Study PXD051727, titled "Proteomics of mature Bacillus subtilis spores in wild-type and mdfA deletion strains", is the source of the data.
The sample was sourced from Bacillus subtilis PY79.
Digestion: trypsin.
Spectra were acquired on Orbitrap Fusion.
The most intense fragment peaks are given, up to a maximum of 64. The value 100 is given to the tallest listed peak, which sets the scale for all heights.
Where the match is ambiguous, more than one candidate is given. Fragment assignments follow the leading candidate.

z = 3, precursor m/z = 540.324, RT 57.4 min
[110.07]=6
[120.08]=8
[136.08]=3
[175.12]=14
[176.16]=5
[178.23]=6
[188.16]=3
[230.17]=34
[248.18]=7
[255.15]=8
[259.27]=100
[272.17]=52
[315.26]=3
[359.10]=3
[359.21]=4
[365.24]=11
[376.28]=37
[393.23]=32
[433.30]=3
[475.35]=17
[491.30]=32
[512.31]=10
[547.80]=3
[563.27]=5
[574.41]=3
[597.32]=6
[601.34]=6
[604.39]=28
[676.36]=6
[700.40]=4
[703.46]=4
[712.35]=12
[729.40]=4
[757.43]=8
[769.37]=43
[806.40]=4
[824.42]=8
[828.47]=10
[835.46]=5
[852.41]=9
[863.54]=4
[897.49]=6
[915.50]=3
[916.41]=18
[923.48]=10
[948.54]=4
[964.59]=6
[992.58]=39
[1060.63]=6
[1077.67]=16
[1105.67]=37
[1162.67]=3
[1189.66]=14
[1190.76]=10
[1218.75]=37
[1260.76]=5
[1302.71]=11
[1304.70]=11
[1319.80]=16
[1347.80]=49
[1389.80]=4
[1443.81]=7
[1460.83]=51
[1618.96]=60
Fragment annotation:
| m/z | ion |
|---|---|
| 175.12 | y1 +R |
| 272.17 | y2 +P |
| 1260.76 | y8 |
| 359.21 | b1 +[+229.1629]-E |
| 863.54 | b3 +FK[+229.1629] |
| 992.58 | b4 +E |
| 1105.67 | b5 +I |
| 1218.75 | b6 +L |
| 1347.80 | b7 +E |
| 255.15 | y2-NH3 |
| 964.59 | a4 |
| 1077.67 | a5 |
| 1190.76 | a6 |
| 1319.80 | a7 |
| 1618.96 | prec |
| 120.08 | imm(F) |
| 230.17 | whole tag |
Top hit: [+229.1629]-EFK[+229.1629]EILEPR
P(correct): 0.85
Competing matches: -
Modified residues: a TMT 6/10/11-plex tag on the N-terminus and a TMT 6/10/11-plex tag on K3
Molecular formula: C69[13C]8H125N15[15N]2O20
Cleavages seen: 7 of 8
Residues whose order the peaks leave open: F2-K3
Another precursor seems to contribute: [+229.1629]-YFGDGM[+15.9949]VIDK[+229.1629]/3 at m/z 540.29, with y1 376.28, y2 491.30, b3 597.32, y3 604.39, y4 703.46, b4 712.35, b5 769.37, b6 916.41